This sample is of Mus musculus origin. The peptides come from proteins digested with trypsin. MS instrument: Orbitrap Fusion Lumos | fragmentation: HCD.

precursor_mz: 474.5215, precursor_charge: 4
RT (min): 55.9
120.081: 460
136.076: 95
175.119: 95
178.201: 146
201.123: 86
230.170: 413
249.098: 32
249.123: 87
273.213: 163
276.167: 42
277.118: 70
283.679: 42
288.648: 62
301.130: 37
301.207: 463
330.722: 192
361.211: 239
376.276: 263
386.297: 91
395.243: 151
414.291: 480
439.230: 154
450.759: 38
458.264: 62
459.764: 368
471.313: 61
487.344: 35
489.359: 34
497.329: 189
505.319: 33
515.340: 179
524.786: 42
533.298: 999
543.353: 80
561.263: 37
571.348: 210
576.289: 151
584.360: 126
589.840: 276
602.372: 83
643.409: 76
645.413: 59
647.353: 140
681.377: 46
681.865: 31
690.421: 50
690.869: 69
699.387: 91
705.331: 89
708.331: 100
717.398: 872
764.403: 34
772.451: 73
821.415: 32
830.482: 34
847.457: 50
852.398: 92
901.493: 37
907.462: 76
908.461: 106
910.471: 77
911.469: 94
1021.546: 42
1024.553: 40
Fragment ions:
y1	376.276
y3²⁺	330.722
y4²⁺	395.243
y5²⁺	459.764
y6²⁺	533.298
y7²⁺	589.840
y8²⁺	647.353
y9²⁺	690.869
b1	301.207
b2	414.291
b3	515.340
b4	602.372
b5	717.398
b6	830.482
y3-NH3	643.409
y4-NH3	772.451
y5-NH3	901.493
y5-H2O²⁺	450.759
y6-NH3²⁺	524.786
y9-H2O²⁺	681.865
b3-H2O	497.329
b4-H2O	584.360
b5-H2O	699.387
a1	273.213
a2	386.297
a3	487.344
internal FE-CO	249.123
internal FE	277.118
immonium F	120.081
intact tag	230.170
ID: [TMT6plex]-ALTSDIFEEQRK[TMT6plex]
Posterior probability: 0.99
Calculated monoisotopic mass: 1894.0566 Da
Intensity explained: 71%
Protein: Ribosyldihydronicotinamide dehydrogenase [quinone] (Nqo2, Q9JI75)
Protein positions: 80-91